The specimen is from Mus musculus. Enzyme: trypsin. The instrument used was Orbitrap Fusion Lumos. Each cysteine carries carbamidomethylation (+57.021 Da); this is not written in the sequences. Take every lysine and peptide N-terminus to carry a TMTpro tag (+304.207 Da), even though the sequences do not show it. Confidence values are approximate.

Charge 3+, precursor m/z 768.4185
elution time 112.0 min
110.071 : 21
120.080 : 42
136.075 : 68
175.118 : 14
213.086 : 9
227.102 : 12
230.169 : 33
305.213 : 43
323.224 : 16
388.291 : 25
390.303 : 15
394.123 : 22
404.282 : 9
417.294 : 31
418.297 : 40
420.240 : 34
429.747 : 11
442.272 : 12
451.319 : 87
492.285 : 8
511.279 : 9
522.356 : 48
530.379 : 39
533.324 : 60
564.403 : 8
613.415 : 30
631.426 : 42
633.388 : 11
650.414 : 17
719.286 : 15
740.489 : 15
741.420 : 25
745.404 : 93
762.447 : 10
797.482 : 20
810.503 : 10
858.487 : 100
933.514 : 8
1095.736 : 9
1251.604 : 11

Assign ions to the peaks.
451.32: y1, 522.36: y2, 650.41: y3, 797.48: y4, 420.24: b1, 533.32: b2, 745.40: b4, 858.49: b5, 1251.60: b8, 633.39: y3-NH3, 213.09: internal PD, 394.12: internal YDD, 719.29: internal PDLYDD, 120.08: F immonium, 136.08: Y immonium, 305.21: cleaved tag

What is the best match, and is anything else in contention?
DIPDLYDDAAIFQAK
Reliability: 0.99
Runners-up: none in contention

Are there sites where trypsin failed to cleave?
Count: 0.